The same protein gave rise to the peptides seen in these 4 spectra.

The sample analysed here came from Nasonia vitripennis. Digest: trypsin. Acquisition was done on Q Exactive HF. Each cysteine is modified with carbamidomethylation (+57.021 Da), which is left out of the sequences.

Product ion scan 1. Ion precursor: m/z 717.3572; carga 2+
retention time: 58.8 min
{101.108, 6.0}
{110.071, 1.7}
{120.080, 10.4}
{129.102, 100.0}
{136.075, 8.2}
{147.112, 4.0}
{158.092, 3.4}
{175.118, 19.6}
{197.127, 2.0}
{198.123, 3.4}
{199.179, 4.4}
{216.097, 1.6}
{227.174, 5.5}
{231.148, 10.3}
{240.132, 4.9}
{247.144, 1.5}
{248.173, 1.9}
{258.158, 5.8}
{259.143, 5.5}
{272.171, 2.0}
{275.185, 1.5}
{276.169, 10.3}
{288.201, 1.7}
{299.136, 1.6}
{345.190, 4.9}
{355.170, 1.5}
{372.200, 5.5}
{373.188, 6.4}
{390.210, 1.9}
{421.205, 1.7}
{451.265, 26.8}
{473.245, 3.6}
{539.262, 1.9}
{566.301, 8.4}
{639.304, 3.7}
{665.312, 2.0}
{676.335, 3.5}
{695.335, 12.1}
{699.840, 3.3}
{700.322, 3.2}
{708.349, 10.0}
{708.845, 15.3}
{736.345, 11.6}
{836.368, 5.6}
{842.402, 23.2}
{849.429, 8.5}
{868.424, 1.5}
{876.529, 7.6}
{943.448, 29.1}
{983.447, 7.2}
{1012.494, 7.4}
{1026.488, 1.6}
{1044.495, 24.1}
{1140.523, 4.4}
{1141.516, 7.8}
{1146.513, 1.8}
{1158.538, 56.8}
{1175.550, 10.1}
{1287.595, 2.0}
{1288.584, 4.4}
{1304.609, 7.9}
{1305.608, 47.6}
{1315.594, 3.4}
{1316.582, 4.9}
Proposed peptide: KFNTTFEDYLR
How sure: 0.99
Interpreted peaks:
- 101.108: a1
- 120.080: imm. F
- 136.075: imm. Y
- 158.092: y1-NH3
- 175.118: y1
- 216.097: internal NT
- 248.173: a2
- 258.158: b2-H2O
- 259.143: b2-NH3
- 276.169: b2
- 288.201: y2
- 372.200: b3-H2O
- 373.188: b3-NH3
- 390.210: b3
- 451.265: y3
- 473.245: b4-H2O
- 695.335: y5
- 708.349: parent-H2O++
- 708.845: parent-NH3++
- 842.402: y6
- 868.424: b7
- 943.448: y7
- 983.447: b8
- 1026.488: y8-H2O
- 1044.495: y8
- 1140.523: y9-H2O
- 1141.516: y9-NH3
- 1146.513: b9
- 1158.538: y9
- 1287.595: y10-H2O
- 1288.584: y10-NH3
- 1305.608: y10

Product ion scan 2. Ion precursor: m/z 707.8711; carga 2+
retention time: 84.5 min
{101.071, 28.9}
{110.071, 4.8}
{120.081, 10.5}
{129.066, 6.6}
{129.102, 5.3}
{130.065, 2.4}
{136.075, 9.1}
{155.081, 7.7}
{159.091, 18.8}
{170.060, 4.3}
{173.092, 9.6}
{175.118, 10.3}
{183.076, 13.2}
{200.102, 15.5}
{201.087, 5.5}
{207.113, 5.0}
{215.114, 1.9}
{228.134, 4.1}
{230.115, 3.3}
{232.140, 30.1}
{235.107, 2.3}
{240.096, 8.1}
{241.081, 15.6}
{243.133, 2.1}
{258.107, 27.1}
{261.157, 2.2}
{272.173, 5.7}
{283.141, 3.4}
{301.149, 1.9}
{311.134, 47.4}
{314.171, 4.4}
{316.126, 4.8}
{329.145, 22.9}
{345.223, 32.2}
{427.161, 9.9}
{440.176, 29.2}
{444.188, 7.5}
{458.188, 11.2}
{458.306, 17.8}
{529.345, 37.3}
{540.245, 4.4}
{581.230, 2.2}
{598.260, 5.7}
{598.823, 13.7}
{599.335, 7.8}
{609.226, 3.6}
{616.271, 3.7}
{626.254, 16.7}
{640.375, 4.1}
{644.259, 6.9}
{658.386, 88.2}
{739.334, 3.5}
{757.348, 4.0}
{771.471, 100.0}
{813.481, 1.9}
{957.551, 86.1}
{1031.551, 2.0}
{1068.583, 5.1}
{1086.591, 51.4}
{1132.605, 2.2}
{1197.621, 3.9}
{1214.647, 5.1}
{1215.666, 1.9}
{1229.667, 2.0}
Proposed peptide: EAQEWIEAIIGR
How sure: 0.99
Interpreted peaks:
- 101.071: imm. Q
- 159.091: imm. W
- 173.092: a2
- 175.118: y1
- 183.076: b2-H2O
- 200.102: internal AQ
- 201.087: b2
- 215.114: y2-NH3
- 230.115: internal QE-CO
- 232.140: y2
- 240.096: internal QE-H2O
- 243.133: internal IE
- 258.107: internal QE
- 301.149: a3
- 311.134: b3-H2O
- 314.171: internal IEA
- 316.126: internal EW
- 329.145: b3
- 345.223: y3
- 440.176: b4-H2O
- 444.188: internal QEW
- 458.188: b4
- 458.306: y4
- 529.345: y5
- 598.823: y10-H2O++
- 616.271: a5
- 626.254: b5-H2O
- 640.375: y6-H2O
- 644.259: b5
- 658.386: y6
- 739.334: b6-H2O
- 757.348: b6
- 771.471: y7
- 957.551: y8
- 1068.583: y9-H2O
- 1086.591: y9
- 1197.621: y10-NH3
- 1214.647: y10

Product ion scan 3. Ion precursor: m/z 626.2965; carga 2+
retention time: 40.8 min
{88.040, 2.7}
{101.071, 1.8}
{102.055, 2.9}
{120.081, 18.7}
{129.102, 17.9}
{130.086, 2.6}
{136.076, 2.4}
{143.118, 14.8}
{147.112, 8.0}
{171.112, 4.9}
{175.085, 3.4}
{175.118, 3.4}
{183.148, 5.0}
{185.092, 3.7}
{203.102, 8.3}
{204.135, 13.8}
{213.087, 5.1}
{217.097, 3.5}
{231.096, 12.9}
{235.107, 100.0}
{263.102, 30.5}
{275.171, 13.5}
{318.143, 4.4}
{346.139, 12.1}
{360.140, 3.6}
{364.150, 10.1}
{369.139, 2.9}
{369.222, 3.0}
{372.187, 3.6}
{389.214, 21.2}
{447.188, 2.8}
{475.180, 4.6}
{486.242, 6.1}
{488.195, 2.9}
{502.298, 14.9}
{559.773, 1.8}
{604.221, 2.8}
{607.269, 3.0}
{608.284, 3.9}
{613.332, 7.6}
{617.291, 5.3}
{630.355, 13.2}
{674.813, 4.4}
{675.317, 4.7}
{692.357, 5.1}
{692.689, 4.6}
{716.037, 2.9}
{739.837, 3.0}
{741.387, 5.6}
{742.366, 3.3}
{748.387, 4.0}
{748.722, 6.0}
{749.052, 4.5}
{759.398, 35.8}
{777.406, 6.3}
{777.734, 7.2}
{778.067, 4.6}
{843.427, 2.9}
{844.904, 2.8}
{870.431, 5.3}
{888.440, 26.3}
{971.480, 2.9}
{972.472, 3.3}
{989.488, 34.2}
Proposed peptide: DFTEEQLNAGK
How sure: 0.99
Interpreted peaks:
- 88.040: a1
- 101.071: imm. Q
- 102.055: imm. E
- 120.081: imm. F
- 129.102: y1-H2O
- 130.086: y1-NH3
- 147.112: y1
- 203.102: internal TE-CO
- 204.135: y2
- 213.087: internal TE-H2O
- 231.096: internal TE
- 235.107: a2
- 263.102: b2
- 275.171: y3
- 346.139: b3-H2O
- 360.140: internal TEE
- 364.150: b3
- 372.187: y4-NH3
- 389.214: y4
- 475.180: b4-H2O
- 486.242: y9-H2O++
- 488.195: internal TEEQ
- 502.298: y5
- 559.773: y10-H2O++
- 604.221: b5-H2O
- 613.332: y6-NH3
- 617.291: parent-H2O++
- 630.355: y6
- 741.387: y7-H2O
- 742.366: y7-NH3
- 759.398: y7
- 870.431: y8-H2O
- 888.440: y8
- 971.480: y9-H2O
- 989.488: y9

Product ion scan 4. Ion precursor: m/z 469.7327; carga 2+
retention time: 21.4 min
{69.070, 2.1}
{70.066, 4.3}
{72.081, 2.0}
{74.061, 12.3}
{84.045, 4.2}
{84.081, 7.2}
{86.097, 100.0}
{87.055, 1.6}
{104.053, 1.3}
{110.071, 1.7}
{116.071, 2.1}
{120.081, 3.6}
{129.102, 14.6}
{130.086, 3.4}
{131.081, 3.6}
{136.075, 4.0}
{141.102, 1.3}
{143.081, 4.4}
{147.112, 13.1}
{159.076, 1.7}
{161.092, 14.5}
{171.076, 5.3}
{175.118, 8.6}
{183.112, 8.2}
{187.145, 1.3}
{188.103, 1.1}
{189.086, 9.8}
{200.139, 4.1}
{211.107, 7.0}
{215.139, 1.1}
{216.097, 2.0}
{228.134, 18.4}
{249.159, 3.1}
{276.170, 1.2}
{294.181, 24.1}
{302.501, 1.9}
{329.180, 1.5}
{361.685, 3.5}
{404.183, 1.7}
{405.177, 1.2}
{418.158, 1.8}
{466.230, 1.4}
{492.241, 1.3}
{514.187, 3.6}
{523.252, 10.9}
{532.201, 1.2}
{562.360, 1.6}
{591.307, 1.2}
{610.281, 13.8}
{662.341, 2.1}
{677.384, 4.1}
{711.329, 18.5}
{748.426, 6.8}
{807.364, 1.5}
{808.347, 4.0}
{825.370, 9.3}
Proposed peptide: INTSGGDFK
How sure: 0.99
Interpreted peaks:
- 74.061: imm. T
- 84.081: imm. K-NH3
- 86.097: imm. L/I
- 87.055: imm. N
- 120.081: imm. F
- 129.102: y1-H2O
- 130.086: y1-NH3
- 147.112: y1
- 161.092: internal TS-CO
- 171.076: internal TS-H2O
- 188.103: internal NT-CO
- 189.086: internal TS
- 200.139: a2
- 211.107: b2-NH3
- 216.097: internal NT
- 228.134: b2
- 276.170: y2-H2O
- 294.181: y2
- 329.180: b3
- 404.183: y8-H2O++
- 466.230: y4
- 523.252: y5
- 610.281: y6
- 711.329: y7
- 807.364: y8-H2O
- 808.347: y8-NH3
- 825.370: y8

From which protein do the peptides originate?
Calponin (100114168, A0A7M7LIR2).

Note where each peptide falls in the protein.
EAQEWIEAIIGR (22-33), KFNTTFEDYLR (34-44), INTSGGDFK (64-72), DFTEEQLNAGK (142-152).

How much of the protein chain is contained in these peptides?
43 of the 182 residues, or 24%.